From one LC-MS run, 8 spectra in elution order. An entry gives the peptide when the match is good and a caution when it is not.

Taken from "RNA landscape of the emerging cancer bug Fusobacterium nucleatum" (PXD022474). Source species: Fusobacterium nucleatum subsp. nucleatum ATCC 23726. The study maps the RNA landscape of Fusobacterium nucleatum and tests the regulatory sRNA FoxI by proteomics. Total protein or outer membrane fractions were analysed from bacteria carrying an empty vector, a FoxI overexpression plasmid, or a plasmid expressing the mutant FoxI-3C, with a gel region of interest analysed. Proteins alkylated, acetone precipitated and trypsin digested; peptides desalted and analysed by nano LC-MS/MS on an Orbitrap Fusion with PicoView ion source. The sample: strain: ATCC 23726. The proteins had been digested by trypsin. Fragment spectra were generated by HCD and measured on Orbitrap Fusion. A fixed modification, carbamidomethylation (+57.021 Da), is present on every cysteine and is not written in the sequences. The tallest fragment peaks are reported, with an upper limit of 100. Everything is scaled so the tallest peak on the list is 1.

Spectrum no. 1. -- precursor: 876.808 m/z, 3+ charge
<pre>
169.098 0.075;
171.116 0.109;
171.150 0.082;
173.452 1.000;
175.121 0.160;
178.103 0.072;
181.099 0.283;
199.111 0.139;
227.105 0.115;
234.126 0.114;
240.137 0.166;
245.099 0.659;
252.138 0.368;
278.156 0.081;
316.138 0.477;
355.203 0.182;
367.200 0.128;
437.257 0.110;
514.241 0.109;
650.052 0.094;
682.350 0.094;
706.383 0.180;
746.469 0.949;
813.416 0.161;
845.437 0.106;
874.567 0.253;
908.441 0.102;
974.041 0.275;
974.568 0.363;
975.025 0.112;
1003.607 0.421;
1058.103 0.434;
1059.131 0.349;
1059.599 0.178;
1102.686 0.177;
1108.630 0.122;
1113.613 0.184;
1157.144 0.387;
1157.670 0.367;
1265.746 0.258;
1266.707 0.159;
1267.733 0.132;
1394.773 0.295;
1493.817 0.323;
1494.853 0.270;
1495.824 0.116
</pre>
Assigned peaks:
y(1) +R 175.121
y(3) +VY 437.257
y(6) +PVI 746.469
y(7) +K 874.567
y(8) +E 1003.607
y(9) +V 1102.686
y(10) +Y 1265.746
y(11) +E 1394.773
y(12) +V 1493.817
y(16)^2 974.041
y(18)^2 +PA 1058.103
y(19)^2 +T 1108.630
y(20)^2 +P 1157.144
b(2) +M(ox)P 245.099
b(3) +A 316.138
b(5) +PT 514.241
b(9) 908.441
b(13)^2 682.350
b(15)^2 +YV 813.416
b(2)-CH4SO 181.099
b(3)-CH4SO 252.138
int PA 169.098
int PT-CO 171.116
int PT 199.111
int PE 227.105
int PEK 355.203
int PAPT 367.200
Possible sequences:
- M(ox)PAPTPAPEKVVEYVEKPVIVYR (0.95)
- MP(ox)APTPAPEKVVEYVEKPVIVYR (0.05)
The peaks do not settle the modification site.

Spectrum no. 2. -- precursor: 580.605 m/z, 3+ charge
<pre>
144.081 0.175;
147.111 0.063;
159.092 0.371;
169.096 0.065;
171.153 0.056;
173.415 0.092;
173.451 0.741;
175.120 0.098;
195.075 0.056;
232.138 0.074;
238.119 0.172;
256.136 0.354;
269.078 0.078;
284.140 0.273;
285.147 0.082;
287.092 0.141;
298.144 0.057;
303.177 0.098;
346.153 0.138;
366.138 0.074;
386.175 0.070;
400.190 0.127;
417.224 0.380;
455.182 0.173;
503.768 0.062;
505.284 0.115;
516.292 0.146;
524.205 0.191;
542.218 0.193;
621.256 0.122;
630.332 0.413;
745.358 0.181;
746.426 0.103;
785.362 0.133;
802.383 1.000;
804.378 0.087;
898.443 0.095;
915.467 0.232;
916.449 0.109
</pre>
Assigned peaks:
y(1) +R 175.120
y(2) +G 232.138
y(3) +A 303.177
y(4) +N 417.224
y(5) +V 516.292
y(6) +N 630.332
y(7) +D 745.358
y(8) +G 802.383
y(9) +L 915.467
b(2) +(ac)-ED 287.092
b(4) +PA 455.182
b(5) +S 542.218
y(4)-NH3 400.190
y(8)-NH3 785.362
y(9)-NH3 898.443
b(2)-H2O 269.078
b(5)-H2O 524.205
b(6)-H2O 621.256
int PW 284.140
W immonium 159.092
Possible sequences:
- (ac)-EDPASPWLGDNVNAGR (0.90)

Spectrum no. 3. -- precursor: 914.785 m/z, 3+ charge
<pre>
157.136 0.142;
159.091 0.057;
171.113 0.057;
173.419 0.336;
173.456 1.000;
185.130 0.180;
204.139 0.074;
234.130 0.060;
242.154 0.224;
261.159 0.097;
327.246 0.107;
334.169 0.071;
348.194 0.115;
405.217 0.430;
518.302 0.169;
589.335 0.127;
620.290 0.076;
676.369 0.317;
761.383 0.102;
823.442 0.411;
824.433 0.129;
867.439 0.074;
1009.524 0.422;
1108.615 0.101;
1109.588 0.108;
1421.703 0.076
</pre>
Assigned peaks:
y(2) +GK 204.139
y(3) +G 261.159
y(4) +S 348.194
y(5) +G 405.217
y(6) +I 518.302
y(7) +A 589.335
y(8) +S 676.369
y(9) +F 823.442
y(10) +W 1009.524
y(11) +V 1108.615
b(2) +LA 185.130
b(3) +G 242.154
b(16)^2 867.439
y(14)-H2O 1421.703
a(2) 157.136
W immonium 159.091
Possible sequences:
- LAGLDNFKNSN(deam)KDSEVWFSAIGSGGK (0.30)
- LAGLDN(deam)FKNSNKDSEVWFSAIGSGGK (0.30)
- LAGLDNFKN(deam)SNKDSEVWFSAIGSGGK (0.30)

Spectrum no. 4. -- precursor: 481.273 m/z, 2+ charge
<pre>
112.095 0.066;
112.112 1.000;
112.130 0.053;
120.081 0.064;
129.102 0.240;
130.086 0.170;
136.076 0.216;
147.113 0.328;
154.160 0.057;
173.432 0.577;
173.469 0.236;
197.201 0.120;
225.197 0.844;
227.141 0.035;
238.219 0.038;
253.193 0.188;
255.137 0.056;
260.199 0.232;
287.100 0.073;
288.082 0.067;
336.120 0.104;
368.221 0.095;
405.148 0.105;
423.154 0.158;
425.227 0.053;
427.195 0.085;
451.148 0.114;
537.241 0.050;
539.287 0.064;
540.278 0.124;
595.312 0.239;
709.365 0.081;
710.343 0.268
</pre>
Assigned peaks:
y(1) +K 147.113
y(2) +I 260.199
b(2) +(+26)-IL 253.193
b(3) +D 368.221
b(5) +NG 539.287
y(1)-H2O 129.102
y(1)-NH3 130.086
a(1) 112.112
a(2) 225.197
int DNG 287.100
Y immonium 136.076
Possible sequences:
- (+26)-ILDNGYIK (0.90)

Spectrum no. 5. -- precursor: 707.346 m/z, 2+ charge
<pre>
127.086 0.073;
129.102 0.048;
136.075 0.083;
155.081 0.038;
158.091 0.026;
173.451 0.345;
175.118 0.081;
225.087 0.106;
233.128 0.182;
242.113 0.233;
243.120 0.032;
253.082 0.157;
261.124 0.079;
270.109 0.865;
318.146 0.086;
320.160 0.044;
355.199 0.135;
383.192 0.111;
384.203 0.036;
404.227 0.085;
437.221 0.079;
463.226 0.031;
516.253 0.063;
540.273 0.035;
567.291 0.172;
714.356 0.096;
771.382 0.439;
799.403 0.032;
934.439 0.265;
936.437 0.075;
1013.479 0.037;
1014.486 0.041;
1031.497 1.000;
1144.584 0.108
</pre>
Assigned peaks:
y(1) +R 175.118
y(4) +TAG 404.227
y(5) +Y 567.291
y(6) +F 714.356
y(7) +G 771.382
y(8) +Y 934.439
y(9) +P 1031.497
y(9)^2 516.253
y(10) +L 1144.584
b(1) +(+26)-Q 155.081
b(2) +D 270.109
b(3) +L 383.192
y(1)-NH3 158.091
y(9)-H2O 1013.479
b(2)-NH3 253.082
b(4)-NH3 463.226
a(1) 127.086
a(2) 242.113
a(3) 355.199
int PY-CO 233.128
int PY 261.124
int PYG 318.146
Y immonium 136.075
y(9)-H2O M+1 1014.486
Possible sequences:
- (+26)-QDLPYGFYTAGR (0.85)

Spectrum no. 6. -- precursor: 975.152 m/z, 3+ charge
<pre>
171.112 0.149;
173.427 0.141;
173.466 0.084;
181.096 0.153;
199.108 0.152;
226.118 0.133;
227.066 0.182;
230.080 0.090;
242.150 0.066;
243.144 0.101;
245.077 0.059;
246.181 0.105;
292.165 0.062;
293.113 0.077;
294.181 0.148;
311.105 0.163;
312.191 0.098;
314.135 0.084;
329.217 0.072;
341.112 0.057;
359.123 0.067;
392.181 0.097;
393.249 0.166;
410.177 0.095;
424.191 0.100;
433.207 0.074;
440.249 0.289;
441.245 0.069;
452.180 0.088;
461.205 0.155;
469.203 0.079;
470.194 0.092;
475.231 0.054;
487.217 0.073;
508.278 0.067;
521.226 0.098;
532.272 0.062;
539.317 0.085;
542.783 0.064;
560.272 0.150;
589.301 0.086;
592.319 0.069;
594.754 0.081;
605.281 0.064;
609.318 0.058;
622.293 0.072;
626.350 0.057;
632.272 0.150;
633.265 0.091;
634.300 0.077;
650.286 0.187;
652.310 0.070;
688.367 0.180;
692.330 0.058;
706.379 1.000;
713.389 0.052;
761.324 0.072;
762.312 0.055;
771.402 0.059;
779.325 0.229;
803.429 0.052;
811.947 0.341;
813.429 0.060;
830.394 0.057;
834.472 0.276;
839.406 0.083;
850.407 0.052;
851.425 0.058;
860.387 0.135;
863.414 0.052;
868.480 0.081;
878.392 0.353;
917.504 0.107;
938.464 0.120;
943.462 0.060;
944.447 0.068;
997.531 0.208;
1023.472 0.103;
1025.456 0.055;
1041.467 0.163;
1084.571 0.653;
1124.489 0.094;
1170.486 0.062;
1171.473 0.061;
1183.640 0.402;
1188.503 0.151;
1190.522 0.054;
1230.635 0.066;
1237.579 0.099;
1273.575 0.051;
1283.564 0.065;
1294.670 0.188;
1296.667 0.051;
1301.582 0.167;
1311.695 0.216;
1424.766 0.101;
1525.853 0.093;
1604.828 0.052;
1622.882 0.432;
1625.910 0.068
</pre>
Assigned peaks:
y(2) +VK 246.181
y(3) +F 393.249
y(4) +D 508.278
y(5) +T 609.318
y(6) +P 706.379
y(7) +K 834.472
y(8) +Y 997.531
y(9) +S 1084.571
y(9)^2 542.783
y(10) +V 1183.640
y(10)^2 592.319
y(11) +Q 1311.695
y(12) +L 1424.766
y(13) +T 1525.853
y(14) +P 1622.882
y(14)^2 811.947
y(15)^2 +L 868.480
b(2) +(ac)-DS 245.077
b(3) +N 359.123
b(4) +K 487.217
b(5) +Y 650.286
b(6) +E 779.325
b(7) +V 878.392
b(8) +Y 1041.467
b(8)^2 521.226
b(9) +M(ox) 1188.503
b(9)^2 594.754
b(10) +L 1301.582
y(6)-H2O 688.367
y(11)-NH3 1294.670
y(14)-NH3^2 803.429
b(2)-H2O 227.066
b(3)-H2O 341.112
b(4)-H2O 469.203
b(4)-NH3 470.194
b(5)-H2O 632.272
b(6)-H2O 761.324
b(7)-H2O 860.387
b(9)-CH4SO 1124.489
b(9)-H2O 1170.486
b(9)-NH3 1171.473
b(10)-CH4SO 1237.579
b(10)-H2O 1283.564
a(10) 1273.575
int PT-CO 171.112
int PT-H2O 181.096
int PT 199.108
int LQ 242.150
int NK 243.144
int KY 292.165
int YE 293.113
int LPT-H2O 294.181
int YM(ox) 311.105
int LPT 312.191
int PTD 314.135
int YEV 392.181
int VYM(ox) 410.177
int YM(ox)L 424.191
int PTLQ 440.249
int PTDF 461.205
int PTLQV 539.317
int PTDFV 560.272
int PTLQVS 626.350
Possible sequences:
- (ac)-DSNKYEVYM(ox)LPTLQVSYKPTDFVK (0.90)

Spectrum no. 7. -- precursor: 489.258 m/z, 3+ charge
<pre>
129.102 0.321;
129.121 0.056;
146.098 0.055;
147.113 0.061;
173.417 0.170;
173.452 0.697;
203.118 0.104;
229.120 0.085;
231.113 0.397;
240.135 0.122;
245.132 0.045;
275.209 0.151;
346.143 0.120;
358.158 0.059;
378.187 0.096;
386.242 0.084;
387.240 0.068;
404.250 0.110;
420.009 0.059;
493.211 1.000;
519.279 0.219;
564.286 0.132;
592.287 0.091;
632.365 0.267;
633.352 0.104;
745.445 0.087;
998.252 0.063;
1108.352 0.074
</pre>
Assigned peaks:
y(1) +K 147.113
y(2) +K 275.209
y(3) +E 404.250
y(4) +D 519.279
y(5) +L 632.365
y(6) +I 745.445
b(2) +(+26)-FG 231.113
b(3) +F 378.187
b(4) +D 493.211
b(5) +V 592.287
y(1)-H2O 129.102
y(3)-H2O 386.242
a(1) 146.098
a(2) 203.118
a(5) 564.286
int VE 229.120
Possible sequences:
- (+26)-FGFDVEILDEKK (0.90)

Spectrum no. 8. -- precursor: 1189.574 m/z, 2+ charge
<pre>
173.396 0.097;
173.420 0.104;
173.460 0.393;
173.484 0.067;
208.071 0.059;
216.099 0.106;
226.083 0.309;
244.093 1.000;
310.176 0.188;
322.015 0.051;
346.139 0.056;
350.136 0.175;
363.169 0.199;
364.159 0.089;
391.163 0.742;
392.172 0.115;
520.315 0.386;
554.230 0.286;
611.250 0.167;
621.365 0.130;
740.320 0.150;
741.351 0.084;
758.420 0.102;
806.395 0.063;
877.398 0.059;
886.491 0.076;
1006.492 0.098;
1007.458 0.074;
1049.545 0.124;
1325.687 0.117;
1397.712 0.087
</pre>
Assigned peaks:
y(2) +YK 310.176
y(4) +PL 520.315
y(5) +T 621.365
y(6) +H 758.420
y(7) +Q 886.491
y(8) +Y 1049.545
y(10) +YL 1325.687
b(2) +(fo)-SQ 244.093
b(3) +F 391.163
b(4) +Y 554.230
b(5) +G 611.250
b(2)-H2O 226.083
a(2) 216.099
a(3) 363.169
int YGE 350.136
Possible sequences:
- (fo)-SQFYGEIEAYLYQHTPLYK (0.90)